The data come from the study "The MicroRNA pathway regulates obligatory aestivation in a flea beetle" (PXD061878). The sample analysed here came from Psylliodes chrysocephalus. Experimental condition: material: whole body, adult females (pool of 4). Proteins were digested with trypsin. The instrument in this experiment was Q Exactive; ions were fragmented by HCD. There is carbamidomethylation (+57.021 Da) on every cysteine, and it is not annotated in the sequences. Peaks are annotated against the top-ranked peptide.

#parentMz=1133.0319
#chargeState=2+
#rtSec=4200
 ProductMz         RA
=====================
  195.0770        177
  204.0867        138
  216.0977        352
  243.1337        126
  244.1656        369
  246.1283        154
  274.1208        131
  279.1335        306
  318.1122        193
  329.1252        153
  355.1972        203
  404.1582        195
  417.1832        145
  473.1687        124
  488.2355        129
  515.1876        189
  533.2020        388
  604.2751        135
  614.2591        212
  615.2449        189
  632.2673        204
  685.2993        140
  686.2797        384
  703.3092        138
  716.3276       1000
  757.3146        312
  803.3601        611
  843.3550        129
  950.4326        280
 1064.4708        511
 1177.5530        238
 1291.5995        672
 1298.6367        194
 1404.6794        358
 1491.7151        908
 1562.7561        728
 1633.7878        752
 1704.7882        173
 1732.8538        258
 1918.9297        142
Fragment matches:
244.1656  y2+
488.2355  y4+
716.3276  y6+
803.3601  y7+
950.4326  y8+
1064.4708  y9+
1177.5530  y10+
1291.5995  y11+
1404.6794  y12+
1491.7151  y13+
1562.7561  y14+
1633.7878  y15+
1732.8538  y16+
1918.9297  y18+
216.0977  b2+
404.1582  b4+
533.2020  b5+
632.2673  b6+
703.3092  b7+
355.1972  y3-H2O+
329.1252  b3-H2O+
515.1876  b5-H2O+
614.2591  b6-H2O+
615.2449  b6-NH3+
685.2993  b7-H2O+
686.2797  b7-NH3+
757.3146  b8-NH3+
604.2751  a6+
318.1122  internal MGE
417.1832  internal MGEV
473.1687  internal PMDE
Potential peptides: {"NTMGEVAASINLNFSPMDEPK": "high, 99%"}
Elemental formula: C96H153N25O34S2; Theoretical neutral mass: 2264.0453 Da; Precursor mass error: +1.7 ppm; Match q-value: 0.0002